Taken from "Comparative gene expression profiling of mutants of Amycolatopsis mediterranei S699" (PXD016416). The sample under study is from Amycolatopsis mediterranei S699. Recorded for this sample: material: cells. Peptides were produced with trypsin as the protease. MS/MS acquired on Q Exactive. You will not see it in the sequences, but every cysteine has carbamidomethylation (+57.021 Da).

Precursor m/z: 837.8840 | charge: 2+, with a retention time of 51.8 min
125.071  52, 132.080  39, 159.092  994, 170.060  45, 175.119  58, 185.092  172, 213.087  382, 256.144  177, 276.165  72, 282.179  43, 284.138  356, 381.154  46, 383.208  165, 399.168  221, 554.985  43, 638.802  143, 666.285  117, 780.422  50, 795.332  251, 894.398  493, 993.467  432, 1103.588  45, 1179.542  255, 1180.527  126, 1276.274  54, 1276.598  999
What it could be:
#1 DPWPWVVETCETR (confidence 0.99)
Modifications: only the fixed ones
Molecular formula: C75H107N19O23S
Monoisotopic mass: 1673.7508 Da
Matched intensity: 91%
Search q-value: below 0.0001
Source protein: Methyltransferase domain-containing protein (RAM_06735, A0A9R0U6Q4)
Species: Amycolatopsis mediterranei
Neutral mass: 1673.753 Da
Matched peaks:
- W immonium, 159.09
- y1, 175.12
- a2, 185.09
- b2, 213.09
- internal-PW-CO, 256.14
- y2, 276.17
- internal-PW, 284.14
- b3-H2O, 381.15
- internal-PWV, 383.21
- b3, 399.17
- y10²⁺, 638.80
- y5, 666.29
- y6, 795.33
- y7, 894.40
- y8, 993.47
- y9, 1179.54
- y10, 1276.60